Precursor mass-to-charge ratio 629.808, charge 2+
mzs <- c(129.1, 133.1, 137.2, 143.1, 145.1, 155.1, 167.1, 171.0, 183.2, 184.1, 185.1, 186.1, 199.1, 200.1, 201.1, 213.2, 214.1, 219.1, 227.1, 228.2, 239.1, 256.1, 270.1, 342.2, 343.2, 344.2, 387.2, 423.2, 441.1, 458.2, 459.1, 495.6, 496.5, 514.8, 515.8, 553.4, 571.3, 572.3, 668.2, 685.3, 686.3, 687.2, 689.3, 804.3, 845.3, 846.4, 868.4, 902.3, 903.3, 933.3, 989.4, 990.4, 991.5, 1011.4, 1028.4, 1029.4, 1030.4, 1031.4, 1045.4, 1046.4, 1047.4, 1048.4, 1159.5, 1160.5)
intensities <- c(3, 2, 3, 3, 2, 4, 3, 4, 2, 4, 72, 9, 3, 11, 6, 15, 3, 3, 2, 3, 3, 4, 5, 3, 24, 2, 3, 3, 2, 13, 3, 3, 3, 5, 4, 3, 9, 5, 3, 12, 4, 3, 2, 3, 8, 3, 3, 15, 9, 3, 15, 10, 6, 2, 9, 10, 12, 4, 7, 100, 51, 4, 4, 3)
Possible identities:
- VIGSGC[+57.0215]NLDSAR[+10.0083] - very strong, 99%
Calculated monoisotopic mass: 1257.6011 Da
Bonds covered: 10 of 11
Precursor neutral mass: 1257.601 Da
Fragment ions:
167.1  y1-H2O
185.1  y1 or a2
213.2  b2
239.1  y2-NH3
256.1  y2
270.1  b3
343.2  y3
423.2  y7++
441.1  y4-NH3
458.2  y4
459.1  y4 isotope
553.4  y5-H2O
571.3  y5
668.2  y6-NH3
685.3  y6
686.3  y6 isotope
845.3  y7
846.4  y7 isotope
902.3  y8
903.3  y8 isotope
989.4  y9
990.4  y9 isotope
1028.4  y10-H2O
1029.4  y10-NH3
1046.4  y10
1047.4  y10 isotope
1159.5  y11
1160.5  y11 isotope

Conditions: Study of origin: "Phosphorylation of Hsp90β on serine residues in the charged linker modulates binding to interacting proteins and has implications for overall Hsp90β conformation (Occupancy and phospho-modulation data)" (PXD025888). This one is from Homo sapiens. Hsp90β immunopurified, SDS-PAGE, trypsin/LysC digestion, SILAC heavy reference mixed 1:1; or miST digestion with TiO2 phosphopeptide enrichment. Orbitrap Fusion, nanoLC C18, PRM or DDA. The measurements were made on Orbitrap Fusion. The fragment scans are low resolution (about ±0.5 m/z).